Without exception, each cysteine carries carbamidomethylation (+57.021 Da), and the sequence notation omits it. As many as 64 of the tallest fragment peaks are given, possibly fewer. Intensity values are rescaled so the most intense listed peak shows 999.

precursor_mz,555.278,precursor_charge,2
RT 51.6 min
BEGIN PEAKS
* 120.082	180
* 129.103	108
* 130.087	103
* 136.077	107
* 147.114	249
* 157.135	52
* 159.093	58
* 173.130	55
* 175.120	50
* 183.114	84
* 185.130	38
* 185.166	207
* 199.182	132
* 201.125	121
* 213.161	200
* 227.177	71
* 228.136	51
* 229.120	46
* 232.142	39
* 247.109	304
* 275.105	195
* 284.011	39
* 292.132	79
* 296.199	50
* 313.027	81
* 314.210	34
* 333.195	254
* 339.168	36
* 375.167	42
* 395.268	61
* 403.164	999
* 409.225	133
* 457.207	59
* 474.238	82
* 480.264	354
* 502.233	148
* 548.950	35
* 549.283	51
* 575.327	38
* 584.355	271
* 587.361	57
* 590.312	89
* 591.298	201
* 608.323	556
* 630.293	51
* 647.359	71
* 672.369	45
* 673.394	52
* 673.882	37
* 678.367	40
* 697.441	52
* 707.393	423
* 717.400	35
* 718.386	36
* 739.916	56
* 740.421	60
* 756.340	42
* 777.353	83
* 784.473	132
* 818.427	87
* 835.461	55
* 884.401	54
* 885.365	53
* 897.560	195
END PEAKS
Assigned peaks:
y1: 147.11
y2: 333.20
y3: 480.26
y4: 608.32
y5: 707.39
b2: 275.11
b3: 403.16
b4: 502.23
b5: 630.29
y1-H2O: 129.10
y1-NH3: 130.09
y4-H2O: 590.31
y4-NH3: 591.30
y6-NH3: 818.43
a2: 247.11
a3: 375.17
a4: 474.24
int QV: 228.14
int YQ: 292.13
imm F: 120.08
imm Y: 136.08
imm W: 159.09
Suggested sequence: [-17.0265]-QYQVQFWK (prob. 0.99)
Modifications: cyclisation to pyroglutamate on the N-terminus | Formula: C55H72N12O13 | Taxon: Homo sapiens | Precursor neutral mass: 1108.541 Da | Order taken from the database: Q1-Y2

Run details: The specimen is from Homo sapiens. Enzyme used for proteolysis: trypsin. Fragmented using HCD.